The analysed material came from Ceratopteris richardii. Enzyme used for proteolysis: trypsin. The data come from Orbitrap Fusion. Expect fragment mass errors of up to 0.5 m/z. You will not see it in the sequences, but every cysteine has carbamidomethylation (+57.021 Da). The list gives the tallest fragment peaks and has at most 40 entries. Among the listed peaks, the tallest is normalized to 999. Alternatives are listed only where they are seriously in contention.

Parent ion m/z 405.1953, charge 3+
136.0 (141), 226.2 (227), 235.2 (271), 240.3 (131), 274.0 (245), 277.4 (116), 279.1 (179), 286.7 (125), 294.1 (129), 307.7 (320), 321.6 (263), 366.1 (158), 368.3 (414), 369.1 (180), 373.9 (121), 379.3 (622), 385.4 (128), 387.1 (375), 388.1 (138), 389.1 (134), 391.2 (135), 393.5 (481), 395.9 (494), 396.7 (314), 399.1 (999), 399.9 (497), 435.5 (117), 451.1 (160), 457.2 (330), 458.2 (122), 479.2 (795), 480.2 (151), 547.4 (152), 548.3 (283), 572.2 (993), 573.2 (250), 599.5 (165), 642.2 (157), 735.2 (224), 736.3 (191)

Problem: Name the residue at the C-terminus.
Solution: The residue is lysine (K).

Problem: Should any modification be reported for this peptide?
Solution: None.

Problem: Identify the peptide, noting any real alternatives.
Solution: PHMLYDYFK
Estimated confidence: 99%

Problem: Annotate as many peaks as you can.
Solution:
399.1 → p-18^3+
572.2 → y4
479.2 → b4
379.3 → b6^2+
368.3 → y5^2+
457.2 → y3
321.6 → b5^2+
573.2 → y4 isotope
735.2 → y5
366.1 → b3
642.2 → b5
480.2 → b4 isotope
136.0 → imm. Y
240.3 → b4^2+
294.1 → y2
286.7 → y4^2+
458.2 → y3 isotope

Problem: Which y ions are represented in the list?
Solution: y2, y3, y4 and y5.